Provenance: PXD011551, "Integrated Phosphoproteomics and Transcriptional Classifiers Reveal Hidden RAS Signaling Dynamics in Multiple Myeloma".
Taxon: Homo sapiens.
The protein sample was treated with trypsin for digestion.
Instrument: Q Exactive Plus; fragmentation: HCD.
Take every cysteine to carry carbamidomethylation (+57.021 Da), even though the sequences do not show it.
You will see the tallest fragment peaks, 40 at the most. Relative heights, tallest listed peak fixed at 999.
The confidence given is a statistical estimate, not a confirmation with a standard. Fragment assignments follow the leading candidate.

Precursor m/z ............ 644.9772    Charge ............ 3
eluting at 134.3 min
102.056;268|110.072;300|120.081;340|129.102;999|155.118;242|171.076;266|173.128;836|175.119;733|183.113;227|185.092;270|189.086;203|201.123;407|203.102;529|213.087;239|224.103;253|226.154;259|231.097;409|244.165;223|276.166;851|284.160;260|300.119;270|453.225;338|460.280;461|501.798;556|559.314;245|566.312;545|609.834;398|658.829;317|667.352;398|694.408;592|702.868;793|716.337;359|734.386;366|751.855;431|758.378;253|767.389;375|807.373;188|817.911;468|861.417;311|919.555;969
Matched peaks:
  175.119 y1 +R
  453.225 y3 +MF
  566.312 y4 +L
  694.408 y5 +K
  919.555 y7 +PK
  460.280 y7++
  658.829 y10++ +TDT[Phospho]
  716.337 y11++ +D
  751.855 y12++ +A
  201.123 b2 +LS
  501.798 y8-H3PO4++
  559.314 y9-H3PO4++
  609.834 y10-H3PO4++
  667.352 y11-H3PO4++
  702.868 y12-H3PO4++
  767.389 y13-H3PO4++
  807.373 y13-H2O++
  817.911 y14-H3PO4++
  183.113 b2-H2O
  284.160 b3-H2O
  173.128 a2
  171.076 int(ST-H2O)
  189.086 int(ST)
  203.102 int(TE-CO)
  213.087 int(TE-H2O)
  226.154 int(PK)
  231.097 int(TE)
  102.056 Imm-E
  120.081 Imm-F
Best candidate: LSTEADTDT[Phospho]PKKLMFR, near certain
Molecular formula: C80H134N21O30PS
Theoretical neutral mass: 1931.9064 Da
Mass error: +1.8 ppm
Intensity explained: 74%
Backbone bonds with an ion: 9 of 15
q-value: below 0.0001
Protein: Histone-lysine N-methyltransferase SETD2 (SETD2, Q9BYW2)
Position in protein: 1864-1879
Observed mass: 1931.910 Da
Stretches of unproven order: L1-S2, T3-E4, T7-T9, P10-K11, M14-F15